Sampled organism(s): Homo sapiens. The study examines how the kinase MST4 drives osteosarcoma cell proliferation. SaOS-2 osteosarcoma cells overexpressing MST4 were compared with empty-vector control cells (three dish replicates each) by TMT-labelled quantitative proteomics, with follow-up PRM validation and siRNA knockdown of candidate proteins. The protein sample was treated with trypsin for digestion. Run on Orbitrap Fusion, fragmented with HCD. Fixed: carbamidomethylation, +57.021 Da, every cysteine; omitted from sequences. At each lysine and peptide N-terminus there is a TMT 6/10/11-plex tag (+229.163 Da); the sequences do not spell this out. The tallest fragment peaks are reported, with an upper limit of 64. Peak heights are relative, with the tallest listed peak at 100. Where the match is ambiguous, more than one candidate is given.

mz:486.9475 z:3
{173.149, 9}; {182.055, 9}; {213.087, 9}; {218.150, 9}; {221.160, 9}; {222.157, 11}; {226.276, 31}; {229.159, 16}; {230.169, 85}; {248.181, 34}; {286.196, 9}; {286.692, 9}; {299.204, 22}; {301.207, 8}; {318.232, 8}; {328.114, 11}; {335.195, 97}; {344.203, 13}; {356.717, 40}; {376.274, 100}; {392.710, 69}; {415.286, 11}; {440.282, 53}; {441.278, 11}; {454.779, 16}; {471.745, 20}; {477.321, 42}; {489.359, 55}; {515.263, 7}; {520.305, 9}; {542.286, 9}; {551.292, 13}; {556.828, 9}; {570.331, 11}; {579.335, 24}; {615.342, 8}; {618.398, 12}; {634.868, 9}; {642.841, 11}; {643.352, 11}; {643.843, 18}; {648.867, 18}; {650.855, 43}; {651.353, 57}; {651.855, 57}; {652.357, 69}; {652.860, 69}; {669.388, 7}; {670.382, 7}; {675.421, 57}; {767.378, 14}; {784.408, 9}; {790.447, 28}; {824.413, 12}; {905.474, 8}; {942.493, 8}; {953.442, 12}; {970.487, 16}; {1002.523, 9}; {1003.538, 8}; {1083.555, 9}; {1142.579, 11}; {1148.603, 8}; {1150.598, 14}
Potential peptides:
1. ARPDDGELK [0.99]
PTMs: only the fixed ones | Chemical formula: C57[13C]8H109N15[15N]2O20 | Calculated monoisotopic mass: 1457.8244 Da | Error: -2.5 ppm | Cleavages seen: 8 of 8 | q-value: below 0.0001 | Source protein: Acyl-CoA-binding domain-containing protein 7 (ACBD7, Q8N6N7) | Organism: Homo sapiens | Neutral mass: 1457.821 Da | Order not fixed by the main ion series: none
Peak assignments: y1 +K (376.274), y2 +L (489.359), y3 +E (618.398), y4 +G (675.421), y5 +D (790.447), y6 +D (905.474), y7 +P (1002.523), b1 +A (301.207), b2(2+) +R (229.159), b4 +PD (669.388), b4(2+) (335.195), b5 +D (784.408), b5(2+) (392.710), b7 +GE (970.487), b8 +L (1083.555), b8(2+) (542.286), b2-NH3 (440.282), b4-NH3 (652.357), b5-NH3 (767.378), b6-NH3 (824.413), b7-NH3 (953.442), int PD (213.087), int PDD (328.114), tag ion (230.169)